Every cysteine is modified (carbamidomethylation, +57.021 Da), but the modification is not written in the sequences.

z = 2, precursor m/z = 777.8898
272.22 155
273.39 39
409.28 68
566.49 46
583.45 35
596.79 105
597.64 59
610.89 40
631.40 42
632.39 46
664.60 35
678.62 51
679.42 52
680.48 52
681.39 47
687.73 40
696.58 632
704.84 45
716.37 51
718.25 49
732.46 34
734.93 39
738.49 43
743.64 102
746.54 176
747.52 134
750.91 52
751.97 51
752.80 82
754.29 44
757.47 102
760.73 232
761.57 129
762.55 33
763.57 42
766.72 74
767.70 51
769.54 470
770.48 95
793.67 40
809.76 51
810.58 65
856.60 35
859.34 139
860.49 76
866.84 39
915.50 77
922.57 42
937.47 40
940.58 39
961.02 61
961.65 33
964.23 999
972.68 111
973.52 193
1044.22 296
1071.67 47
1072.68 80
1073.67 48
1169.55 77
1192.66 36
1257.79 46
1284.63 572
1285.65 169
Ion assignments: 272.22 [y2+ +PR]; 631.40 [y5+ +EDD]; 746.54 [y6+ +D]; 859.34 [y7+ +L]; 972.68 [y8+ +L]; 1071.67 [y9+ +V]; 664.60 [y12++ +AGQ]; 583.45 [b6+]; 696.58 [b7+ +L]; 809.76 [b8+ +L]; 566.49 [b6-NH3+]; 678.62 [b7-H2O+]; 679.42 [b7-NH3+]; 860.49 [y7+ iso1]
Matches: {"LNAGQVLLDEDDPR": 0.99}
Theoretical neutral mass: 1553.7686 Da
Precursor error: -2.3 ppm
Cleavages seen: 7 of 13
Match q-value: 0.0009
Protein match: Serine/threonine-protein kinase SMG1 (Smg1, Q8BKX6)
Residues: 1755-1768
Organism: Mus musculus
Measured neutral mass: 1553.765 Da

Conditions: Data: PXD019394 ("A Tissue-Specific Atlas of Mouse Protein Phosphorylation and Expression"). Species sampled: Mus musculus. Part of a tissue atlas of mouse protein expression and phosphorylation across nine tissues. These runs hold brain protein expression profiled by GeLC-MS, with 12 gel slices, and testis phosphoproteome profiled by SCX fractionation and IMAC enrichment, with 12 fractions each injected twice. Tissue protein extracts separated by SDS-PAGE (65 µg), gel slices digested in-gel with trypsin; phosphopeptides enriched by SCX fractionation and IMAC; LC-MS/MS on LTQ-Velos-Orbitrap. Sample details: run type: fraction series; material: brain; extract: whole proteome, in-gel tryptic digest; fraction: 1. The proteins were cleaved with trypsin. How were the ions fragmented? By CID. Low-resolution MS/MS; allow 0.5 m/z on fragment masses.